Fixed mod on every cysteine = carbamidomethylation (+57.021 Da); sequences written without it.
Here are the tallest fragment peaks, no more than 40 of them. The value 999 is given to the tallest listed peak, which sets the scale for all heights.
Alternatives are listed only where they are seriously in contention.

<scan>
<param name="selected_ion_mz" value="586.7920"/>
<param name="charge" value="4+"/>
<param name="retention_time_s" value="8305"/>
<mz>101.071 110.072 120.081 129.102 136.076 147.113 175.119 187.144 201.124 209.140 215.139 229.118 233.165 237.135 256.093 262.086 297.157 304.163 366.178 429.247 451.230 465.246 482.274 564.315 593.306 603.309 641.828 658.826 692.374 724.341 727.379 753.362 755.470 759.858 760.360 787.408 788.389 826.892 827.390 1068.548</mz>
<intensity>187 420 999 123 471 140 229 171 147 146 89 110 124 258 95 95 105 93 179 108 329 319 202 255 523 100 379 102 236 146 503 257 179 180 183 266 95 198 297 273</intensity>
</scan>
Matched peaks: imm(Q) (101.071), imm(H) (110.072), imm(F) (120.081), imm(Y) (136.076), y1 (175.119), int(VE-28) (201.124), a2 (209.140), int(VE) (229.118), b2 (237.135), b5(2+) (297.157), y2 (304.163), b3 (366.178), y3 (451.230), b4 (465.246), y4 (564.315), b5 (593.306), y10(2+) (603.309), y11-17(2+) (658.826), b6 (692.374), b13(2+) (724.341), y5 (727.379), y13(2+) (753.362), b14(2+) (759.858), b14(2+) iso1 (760.360), y14(2+) (826.892), y14(2+) iso1 (827.390), y9 (1068.548)
Sequence: HVEVQVFGDQHGNAVYLFER [confident, 99%]
Calculated monoisotopic mass: 2343.1396 Da
Precursor mass error: -0.3 ppm
Explained intensity: 78%
Bonds covered: 15 of 19
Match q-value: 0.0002

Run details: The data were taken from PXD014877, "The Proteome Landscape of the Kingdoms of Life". Recorded for this sample: organism: Gallus gallus; fraction: high-pH fraction 7. For digestion, trypsin was used. Tandem mass spectra were obtained on Q Exactive by means of HCD fragmentation.